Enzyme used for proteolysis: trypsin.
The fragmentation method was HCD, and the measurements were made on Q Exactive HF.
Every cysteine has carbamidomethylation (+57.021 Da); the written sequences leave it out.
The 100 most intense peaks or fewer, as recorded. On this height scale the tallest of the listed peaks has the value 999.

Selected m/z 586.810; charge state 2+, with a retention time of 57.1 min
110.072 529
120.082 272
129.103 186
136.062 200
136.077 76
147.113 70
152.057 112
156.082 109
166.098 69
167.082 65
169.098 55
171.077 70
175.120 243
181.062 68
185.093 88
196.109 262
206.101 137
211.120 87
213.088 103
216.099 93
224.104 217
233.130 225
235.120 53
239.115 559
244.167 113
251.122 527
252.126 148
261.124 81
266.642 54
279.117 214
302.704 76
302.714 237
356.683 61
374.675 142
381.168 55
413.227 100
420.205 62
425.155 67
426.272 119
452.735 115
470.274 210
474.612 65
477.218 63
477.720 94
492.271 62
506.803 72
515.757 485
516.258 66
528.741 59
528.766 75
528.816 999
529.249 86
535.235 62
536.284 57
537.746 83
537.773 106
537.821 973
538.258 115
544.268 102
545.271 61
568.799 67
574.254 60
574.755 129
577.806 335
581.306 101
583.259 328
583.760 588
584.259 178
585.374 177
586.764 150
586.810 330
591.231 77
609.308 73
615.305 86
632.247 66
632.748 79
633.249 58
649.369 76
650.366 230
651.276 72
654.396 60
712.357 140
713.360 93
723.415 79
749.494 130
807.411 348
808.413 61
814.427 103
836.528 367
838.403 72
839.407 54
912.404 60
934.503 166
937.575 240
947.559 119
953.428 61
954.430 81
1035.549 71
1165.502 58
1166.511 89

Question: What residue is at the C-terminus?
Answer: That is lysine (K).

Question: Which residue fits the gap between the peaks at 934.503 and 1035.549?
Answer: The residue mass of threonine (T) is 101.048, which matches the gap of 101.046.

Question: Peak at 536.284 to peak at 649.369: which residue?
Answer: The gap comes to 113.085. The residue that fits is leucine or isoleucine (L/I), residue mass 113.084.

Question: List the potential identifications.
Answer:
#1 HTSPLIIS[Phospho]PK - 0.99

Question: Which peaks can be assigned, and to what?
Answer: 110.072 immonium H, 129.103 y1-H2O, 147.113 y1, 211.120 a2, 239.115 b2, 244.167 y2, 426.272 y4-H3PO4, 536.284 b5, 537.821 p-H3PO4 2+, 577.806 p-H2O 2+, 586.810 p 2+, 649.369 b6, 749.494 y7-H3PO4, 836.528 y8-H3PO4, 934.503 y8, 937.575 y9-H3PO4, 1035.549 y9

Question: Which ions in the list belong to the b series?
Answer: b2, b5 and b6.